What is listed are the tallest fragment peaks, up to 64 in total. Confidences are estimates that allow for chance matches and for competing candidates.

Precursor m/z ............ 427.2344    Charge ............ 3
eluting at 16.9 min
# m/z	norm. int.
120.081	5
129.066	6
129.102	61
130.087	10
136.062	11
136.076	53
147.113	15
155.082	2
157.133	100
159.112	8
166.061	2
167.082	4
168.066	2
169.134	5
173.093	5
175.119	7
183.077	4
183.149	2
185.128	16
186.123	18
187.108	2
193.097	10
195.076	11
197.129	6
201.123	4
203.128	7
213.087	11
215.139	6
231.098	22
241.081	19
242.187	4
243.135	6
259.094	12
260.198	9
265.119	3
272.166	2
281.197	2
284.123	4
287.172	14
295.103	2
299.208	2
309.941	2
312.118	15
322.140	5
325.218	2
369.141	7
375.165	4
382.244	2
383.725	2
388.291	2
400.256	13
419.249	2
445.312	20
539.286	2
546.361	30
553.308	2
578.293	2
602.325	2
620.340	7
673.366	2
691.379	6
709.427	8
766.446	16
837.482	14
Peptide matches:
1) AIEEAGYTGKIK (very high, 99%)
PTMs: none; Formula: C57H94N14O19; Calculated mass: 1278.6820 Da; Explained intensity: 74%; Bond coverage: 9 of 11; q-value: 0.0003; Residues whose order the peaks leave open: A1-I2
Marked peaks: int(AG) (129.066), y1-18 (129.102), y1-17 (130.087), immonium Y (136.076), y1 (147.113), a2 (157.133), b2 (185.128), int(GK) (186.123), int(IE-28) (215.139), int(EE-28) (231.098), int(EE-18) (241.081), y2-18 (242.187), int(IE) (243.135), int(EE) (259.094), y2 (260.198), int(YT) (265.119), int(TGK) (287.172), int(GKI) (299.208), int(GYT) (322.140), y7^2 (383.725), y3 (388.291), int(TGKI) (400.256), y8^2 (419.249), y4 (445.312), y10-18^2 (539.286), y5 (546.361), y6 (709.427), y7 (766.446), y8 (837.482)

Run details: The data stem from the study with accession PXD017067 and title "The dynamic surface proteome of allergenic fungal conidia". Experimental condition: organism: Alternaria alternata; material: resting conidia. The digesting enzyme was trypsin. Measured on Q Exactive.